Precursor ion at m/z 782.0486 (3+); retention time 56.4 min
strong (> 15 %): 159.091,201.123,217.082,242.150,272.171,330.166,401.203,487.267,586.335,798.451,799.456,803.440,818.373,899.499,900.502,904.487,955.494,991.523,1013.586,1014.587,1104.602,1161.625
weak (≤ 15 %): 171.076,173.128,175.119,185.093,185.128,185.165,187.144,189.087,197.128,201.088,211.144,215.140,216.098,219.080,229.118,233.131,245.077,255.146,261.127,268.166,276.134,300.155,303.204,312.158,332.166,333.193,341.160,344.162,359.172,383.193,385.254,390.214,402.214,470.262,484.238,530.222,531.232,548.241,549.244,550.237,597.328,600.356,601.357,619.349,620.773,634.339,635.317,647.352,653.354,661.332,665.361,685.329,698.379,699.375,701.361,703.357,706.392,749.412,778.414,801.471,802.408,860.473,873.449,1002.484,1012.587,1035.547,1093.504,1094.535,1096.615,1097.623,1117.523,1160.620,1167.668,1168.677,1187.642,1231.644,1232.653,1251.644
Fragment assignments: 303.204 is y3; 586.335 is y5; 701.361 is y6; 802.408 is y7; 873.449 is y8; 1002.484 is y9; 1117.523 is y10; 229.118 is b2; 665.361 is b6; 647.352 is b6-18; 549.244 is b10-17^2; 201.123 is a2; 159.091 is imm(W)
Proposed sequence: EVISHVM[Oxidation]QSSLDEATDPWGVK, strong, 90%
Elemental formula: C101H158N26O36S
Explained intensity: 11%
Backbone bonds with an ion: 9 of 20
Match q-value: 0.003
Precursor neutral mass: 2343.124 Da
Order taken from the database: E1-V2, I3-V6, M7-L11, P17-W18, G19-K21

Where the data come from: Recorded for this sample: organism: Meandrina meandrites; material: coral nubbin (tissue with skeleton). Proteolysis was carried out with trypsin. The measurements were made on Orbitrap Fusion Lumos.